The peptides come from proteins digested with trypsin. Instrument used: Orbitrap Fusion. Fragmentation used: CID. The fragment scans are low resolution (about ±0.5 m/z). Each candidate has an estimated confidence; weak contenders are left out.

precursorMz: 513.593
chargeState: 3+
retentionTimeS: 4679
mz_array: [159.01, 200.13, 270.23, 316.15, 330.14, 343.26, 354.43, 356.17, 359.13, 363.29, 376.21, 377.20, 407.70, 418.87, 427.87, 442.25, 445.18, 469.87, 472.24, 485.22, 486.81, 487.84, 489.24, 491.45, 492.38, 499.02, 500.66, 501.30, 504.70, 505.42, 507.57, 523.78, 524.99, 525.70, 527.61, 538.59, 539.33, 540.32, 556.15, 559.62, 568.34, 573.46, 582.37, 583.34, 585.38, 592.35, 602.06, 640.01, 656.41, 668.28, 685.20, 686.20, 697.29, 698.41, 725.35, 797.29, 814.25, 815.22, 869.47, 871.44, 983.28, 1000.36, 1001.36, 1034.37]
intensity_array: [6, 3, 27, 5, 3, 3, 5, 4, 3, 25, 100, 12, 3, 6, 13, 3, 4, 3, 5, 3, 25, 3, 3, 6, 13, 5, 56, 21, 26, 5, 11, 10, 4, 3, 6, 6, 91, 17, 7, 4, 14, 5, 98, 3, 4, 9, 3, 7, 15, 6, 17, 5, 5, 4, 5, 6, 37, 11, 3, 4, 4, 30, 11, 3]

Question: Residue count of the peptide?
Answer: A total of 10 residues.

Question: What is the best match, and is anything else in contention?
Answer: NLQEAEEWYK(tmt)
Conf.: 99%

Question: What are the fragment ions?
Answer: y1 376.21; y2 539.33; y3 725.35; y3^2 363.29; y4^2 427.87; y5^2 492.38; y6^2 527.61; y7^2 592.35; y8^2 656.41; b3 356.17; b4 485.22; b5 556.15; b6 685.20; b6^2 343.26; b7 814.25; b7^2 407.70; b8 1000.36; b8^2 500.66; b9^2 582.37; y1-17 359.13; b7-17 797.29; a2 200.13; parent-18^3 507.57; imm(W) 159.01; y1 13C 377.20; y2 13C 540.32; b6 13C 686.20; b7 13C 815.22; b8 13C 1001.36

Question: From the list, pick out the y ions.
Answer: y1, y2, y3, y4, y5, y6, y7 and y8.

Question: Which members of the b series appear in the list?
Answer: b3, b4, b5, b6, b7, b8 and b9.

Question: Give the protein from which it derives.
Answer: Vimentin (VIM, P08670), residues 283 to 292 (other genes whose proteins hold it: 1).

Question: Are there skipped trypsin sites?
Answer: Zero.